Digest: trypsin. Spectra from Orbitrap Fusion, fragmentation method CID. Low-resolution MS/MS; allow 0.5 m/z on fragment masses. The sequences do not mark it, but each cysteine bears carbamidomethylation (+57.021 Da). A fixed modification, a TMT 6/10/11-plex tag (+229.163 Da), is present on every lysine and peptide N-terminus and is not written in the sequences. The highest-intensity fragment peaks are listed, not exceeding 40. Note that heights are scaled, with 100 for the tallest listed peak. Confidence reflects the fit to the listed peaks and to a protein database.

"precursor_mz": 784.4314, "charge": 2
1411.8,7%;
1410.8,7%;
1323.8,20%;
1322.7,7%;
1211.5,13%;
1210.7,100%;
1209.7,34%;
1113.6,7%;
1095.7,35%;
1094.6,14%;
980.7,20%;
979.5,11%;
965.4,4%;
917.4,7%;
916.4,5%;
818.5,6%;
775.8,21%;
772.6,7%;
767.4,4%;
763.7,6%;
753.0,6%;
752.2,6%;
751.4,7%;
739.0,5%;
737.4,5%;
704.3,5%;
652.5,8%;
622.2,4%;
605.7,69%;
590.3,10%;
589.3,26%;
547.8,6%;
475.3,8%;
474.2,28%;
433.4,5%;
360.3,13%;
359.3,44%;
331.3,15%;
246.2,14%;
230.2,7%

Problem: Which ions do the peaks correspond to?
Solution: 246.2 = y2, 474.2 = y4, 589.3 = y5, 704.3 = y6, 916.4 = y8, 1209.7 = y11, 605.7 = y11(2+), 359.3 = b1, 652.5 = b4, 751.4 = b5, 979.5 = b7, 1094.6 = b8, 1322.7 = b10, 331.3 = a1, 360.3 = b1 isotope, 475.3 = y4 isotope, 590.3 = y5 isotope

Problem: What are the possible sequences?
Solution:
1. EPPVVLDDVEAR | near certain

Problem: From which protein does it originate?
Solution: Vps53 (PAPYR_3146, A0ABQ8UMX6), residues 381 to 392.

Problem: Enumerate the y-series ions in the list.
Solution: y2, y4, y5, y6, y8 and y11.

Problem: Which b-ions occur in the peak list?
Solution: b1, b4, b5, b7, b8 and b10.

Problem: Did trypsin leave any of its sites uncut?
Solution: None were missed.